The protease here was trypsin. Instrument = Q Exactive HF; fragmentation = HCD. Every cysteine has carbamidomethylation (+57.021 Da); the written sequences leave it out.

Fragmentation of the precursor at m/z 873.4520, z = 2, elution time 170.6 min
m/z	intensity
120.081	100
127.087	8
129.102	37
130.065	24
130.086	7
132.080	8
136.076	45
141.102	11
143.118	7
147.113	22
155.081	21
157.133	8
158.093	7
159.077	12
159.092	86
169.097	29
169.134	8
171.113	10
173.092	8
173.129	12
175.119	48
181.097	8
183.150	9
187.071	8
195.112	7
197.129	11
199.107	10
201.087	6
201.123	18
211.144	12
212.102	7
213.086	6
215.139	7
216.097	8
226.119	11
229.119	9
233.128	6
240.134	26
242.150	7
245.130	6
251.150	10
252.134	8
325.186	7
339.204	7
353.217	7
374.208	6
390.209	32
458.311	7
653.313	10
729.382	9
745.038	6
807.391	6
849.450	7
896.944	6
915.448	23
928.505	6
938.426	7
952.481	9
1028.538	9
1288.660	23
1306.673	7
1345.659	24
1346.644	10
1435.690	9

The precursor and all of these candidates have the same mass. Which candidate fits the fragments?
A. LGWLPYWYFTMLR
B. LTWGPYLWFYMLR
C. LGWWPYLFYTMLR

Candidate B: LTWGPYLWFYMLR.

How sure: high
Annotated peaks: [(120.081, "imm. F"), (127.087, "int GP-CO"), (136.076, "imm. Y"), (155.081, "int GP"), (158.093, "y1-NH3"), (159.092, "imm. W"), (175.119, "y1"), (197.129, "b2-H2O"), (215.139, "b2"), (245.130, "int ML"), (374.208, "int PYL"), (729.382, "y5"), (915.448, "y6"), (1028.538, "y7"), (1288.660, "y9"), (1345.659, "y10")]